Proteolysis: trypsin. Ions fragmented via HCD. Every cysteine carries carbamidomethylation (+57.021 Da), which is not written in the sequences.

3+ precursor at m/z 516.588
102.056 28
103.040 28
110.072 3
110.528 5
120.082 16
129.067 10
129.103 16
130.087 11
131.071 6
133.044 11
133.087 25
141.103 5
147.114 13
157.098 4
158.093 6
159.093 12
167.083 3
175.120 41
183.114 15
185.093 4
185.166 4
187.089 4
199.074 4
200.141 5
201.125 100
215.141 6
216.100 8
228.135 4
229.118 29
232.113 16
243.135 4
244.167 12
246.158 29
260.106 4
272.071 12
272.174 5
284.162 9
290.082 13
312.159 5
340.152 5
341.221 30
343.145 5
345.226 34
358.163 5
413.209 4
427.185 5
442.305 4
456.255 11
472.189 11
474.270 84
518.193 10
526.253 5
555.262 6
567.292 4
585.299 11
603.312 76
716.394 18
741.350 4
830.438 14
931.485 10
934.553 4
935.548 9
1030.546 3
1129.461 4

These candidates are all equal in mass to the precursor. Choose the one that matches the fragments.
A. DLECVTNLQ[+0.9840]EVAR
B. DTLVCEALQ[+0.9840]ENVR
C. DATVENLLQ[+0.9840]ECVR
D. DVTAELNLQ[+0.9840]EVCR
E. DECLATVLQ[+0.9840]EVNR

A.

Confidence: secure
Peak annotations: 175.120 y1, 246.158 y2, 345.226 y3, 474.270 y4, 603.312 y5, 716.394 y6, 830.438 y7, 931.485 y8, 1030.546 y9, 229.118 b2, 358.163 b3, 518.193 b4, 158.093 y1-NH3, 456.255 y4-H2O, 585.299 y5-H2O, 340.152 b3-H2O, 201.125 a2, 200.141 internal NL-CO, 215.141 internal LE-CO, 216.100 internal TN, 228.135 internal NL, 232.113 internal CV-CO, 243.135 internal LE, 260.106 internal CV, 272.071 internal EC-H2O, 290.082 internal EC, 102.056 immonium E, 133.044 immonium C(cam)